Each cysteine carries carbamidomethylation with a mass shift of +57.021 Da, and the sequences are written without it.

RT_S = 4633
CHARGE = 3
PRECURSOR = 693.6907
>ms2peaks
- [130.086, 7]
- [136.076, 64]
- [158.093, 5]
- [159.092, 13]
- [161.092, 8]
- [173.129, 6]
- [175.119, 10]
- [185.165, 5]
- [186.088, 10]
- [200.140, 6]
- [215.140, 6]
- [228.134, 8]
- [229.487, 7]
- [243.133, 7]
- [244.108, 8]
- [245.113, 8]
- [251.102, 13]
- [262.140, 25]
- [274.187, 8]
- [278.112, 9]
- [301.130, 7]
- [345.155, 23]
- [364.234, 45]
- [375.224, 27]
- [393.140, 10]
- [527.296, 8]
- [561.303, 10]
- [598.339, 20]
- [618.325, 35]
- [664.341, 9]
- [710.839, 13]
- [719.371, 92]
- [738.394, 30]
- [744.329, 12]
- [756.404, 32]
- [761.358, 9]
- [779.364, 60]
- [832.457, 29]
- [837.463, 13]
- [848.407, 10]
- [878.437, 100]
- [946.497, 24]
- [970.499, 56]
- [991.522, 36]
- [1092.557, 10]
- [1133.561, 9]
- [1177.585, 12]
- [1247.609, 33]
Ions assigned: 262.140 is y2 +DK | 375.224 is y3 +L | 561.303 is y4 +W | 618.325 is y5 +G | 719.371 is y6 +T | 832.457 is y7 +I | 946.497 is y8 +N | 364.234 is b3 +LIH | 527.296 is b4 +Y | 598.339 is b5 +A | 756.404 is b7 +GT | 970.499 is b9 +VD | 1133.561 is b10 +Y | 1247.609 is b11 +N | 130.086 is y1-NH3 | 245.113 is y2-NH3 | 738.394 is b7-H2O | 837.463 is b8-H2O | 200.140 is int. NI-CO | 215.140 is int. IT | 228.134 is int. NI | 244.108 is int. GW | 278.112 is int. YN | 301.130 is int. HY | 345.155 is int. TGW | 393.140 is int. DYN | 136.076 is immonium Y | 159.092 is immonium W
Possible identities: {"LIHYAGTVDYNITGWLDK": "99%"}
Formula: C97H143N23O28
Precursor mass error: +1.4 ppm
Explained intensity: 65%
Backbone bonds with an ion: 12 of 17
Protein: Myosin-2 (Myh2, G3UW82)
Location: 582-599
Taxon: Mus musculus
Observed mass: 2078.050 Da
Peptide ends: one end was not made by the enzyme

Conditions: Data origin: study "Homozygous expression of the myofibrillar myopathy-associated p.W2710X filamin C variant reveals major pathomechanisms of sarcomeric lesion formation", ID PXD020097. Organism of origin: Mus musculus. Proteins were subjected to digestion with trypsin. Instrument used: Q Exactive.